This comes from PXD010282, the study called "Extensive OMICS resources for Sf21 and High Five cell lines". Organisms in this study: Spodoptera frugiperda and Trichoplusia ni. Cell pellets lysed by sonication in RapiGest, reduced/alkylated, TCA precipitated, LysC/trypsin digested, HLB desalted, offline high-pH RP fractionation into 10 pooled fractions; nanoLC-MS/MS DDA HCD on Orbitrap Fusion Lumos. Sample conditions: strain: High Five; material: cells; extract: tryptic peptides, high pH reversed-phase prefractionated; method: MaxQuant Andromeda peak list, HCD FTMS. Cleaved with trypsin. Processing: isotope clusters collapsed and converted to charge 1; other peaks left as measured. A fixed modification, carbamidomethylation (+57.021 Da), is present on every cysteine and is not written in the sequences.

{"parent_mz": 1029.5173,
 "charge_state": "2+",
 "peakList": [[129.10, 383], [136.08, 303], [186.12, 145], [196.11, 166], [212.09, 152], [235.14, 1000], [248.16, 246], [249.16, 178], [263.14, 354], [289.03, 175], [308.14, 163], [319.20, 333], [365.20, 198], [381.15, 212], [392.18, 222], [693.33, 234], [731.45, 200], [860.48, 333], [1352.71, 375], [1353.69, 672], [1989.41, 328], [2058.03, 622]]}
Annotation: a2 at 235.14, prec at 2058.03, y1-18 at 129.10, y12 at 1352.71, b2 at 263.14, y3 at 319.20, y8 at 860.48, imm(Y) at 136.08, y2 at 248.16, b3 at 392.18, internal-GK at 186.12
ID: YVEEGKSEYLEGLLEATK (good)
PTMs: none | Theoretical neutral mass: 2057.0205 Da | Precursor mass error: -0.2 ppm | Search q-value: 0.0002 | Protein match: Leucine-rich PPR motif-containing protein, mitochondrial (LOC113497831, A0A7E5VYJ3) | Taxon: Trichoplusia ni | Neutral mass: 2057.020 Da